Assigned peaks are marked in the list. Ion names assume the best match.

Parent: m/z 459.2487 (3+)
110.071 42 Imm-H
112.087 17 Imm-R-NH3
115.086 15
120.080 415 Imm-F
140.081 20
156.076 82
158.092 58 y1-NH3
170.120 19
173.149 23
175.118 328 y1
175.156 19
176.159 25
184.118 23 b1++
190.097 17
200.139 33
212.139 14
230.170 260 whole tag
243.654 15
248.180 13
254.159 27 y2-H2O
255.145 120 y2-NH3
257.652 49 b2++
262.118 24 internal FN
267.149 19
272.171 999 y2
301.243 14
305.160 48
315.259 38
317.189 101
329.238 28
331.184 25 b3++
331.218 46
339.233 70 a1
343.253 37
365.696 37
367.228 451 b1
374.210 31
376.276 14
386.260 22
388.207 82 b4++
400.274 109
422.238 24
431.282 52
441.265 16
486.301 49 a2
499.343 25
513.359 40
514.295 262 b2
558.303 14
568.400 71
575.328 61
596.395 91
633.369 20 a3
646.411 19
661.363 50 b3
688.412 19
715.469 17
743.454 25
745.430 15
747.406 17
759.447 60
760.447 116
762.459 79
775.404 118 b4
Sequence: (+229.16)-HFFNITDPR (95%)
Mods: a TMT 6/10/11-plex tag on the N-terminus
Elemental formula: C61[13C]4H95N16[15N]O16
Mass error: -0.3 ppm
Explained intensity: 69%
Protein: Sideroflexin-2 (Sfxn2, Q925N2)
Position in protein: 26-34
Species: Mus musculus
Precursor neutral mass: 1374.724 Da
Order taken from the database: I5-D7

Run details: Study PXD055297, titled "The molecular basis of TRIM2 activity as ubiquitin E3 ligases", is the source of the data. The study covers Homo sapiens and Mus musculus. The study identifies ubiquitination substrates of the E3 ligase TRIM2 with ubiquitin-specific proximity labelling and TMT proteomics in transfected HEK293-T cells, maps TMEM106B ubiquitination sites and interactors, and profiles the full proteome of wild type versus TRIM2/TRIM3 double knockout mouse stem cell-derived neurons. Recorded for this sample: method: TMT isobaric labelling, high pH reversed-phase fractionation, nanoLC-MS/MS DDA; fraction: fraction 3. Protease for the digest: trypsin. Fragmented using HCD.